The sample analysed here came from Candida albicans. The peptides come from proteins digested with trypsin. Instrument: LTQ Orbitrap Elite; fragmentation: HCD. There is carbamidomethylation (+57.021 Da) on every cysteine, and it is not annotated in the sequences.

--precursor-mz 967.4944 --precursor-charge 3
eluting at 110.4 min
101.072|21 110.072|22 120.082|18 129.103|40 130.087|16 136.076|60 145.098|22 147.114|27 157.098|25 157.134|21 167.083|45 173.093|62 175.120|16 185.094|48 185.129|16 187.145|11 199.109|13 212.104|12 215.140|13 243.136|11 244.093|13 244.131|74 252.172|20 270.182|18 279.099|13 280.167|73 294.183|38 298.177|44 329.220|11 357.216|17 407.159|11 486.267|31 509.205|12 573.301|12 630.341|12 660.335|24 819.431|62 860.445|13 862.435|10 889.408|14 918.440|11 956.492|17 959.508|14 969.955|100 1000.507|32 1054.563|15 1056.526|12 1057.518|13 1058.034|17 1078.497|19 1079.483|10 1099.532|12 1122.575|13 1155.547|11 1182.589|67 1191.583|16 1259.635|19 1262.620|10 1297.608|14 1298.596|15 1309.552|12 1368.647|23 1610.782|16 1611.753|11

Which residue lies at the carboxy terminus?
K, that is, lysine.

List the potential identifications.
TAAIESTLNPTWNEIHYVTVSSPNQK (prob. 0.99)

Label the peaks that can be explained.
ion	m/z
y1	147.114
y4	486.267
y5	573.301
y6	660.335
y8	860.445
y9	959.508
y10	1122.575
y11	1259.635
y17 2+	1000.507
y18 2+	1057.518
b2	173.093
b3	244.131
b4	357.216
y1-H2O	129.103
y1-NH3	130.087
b25-H2O 2+	1368.647
a2	145.098
a4	329.220
imm Q	101.072
imm H	110.072
imm Y	136.076

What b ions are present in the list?
b2, b3 and b4.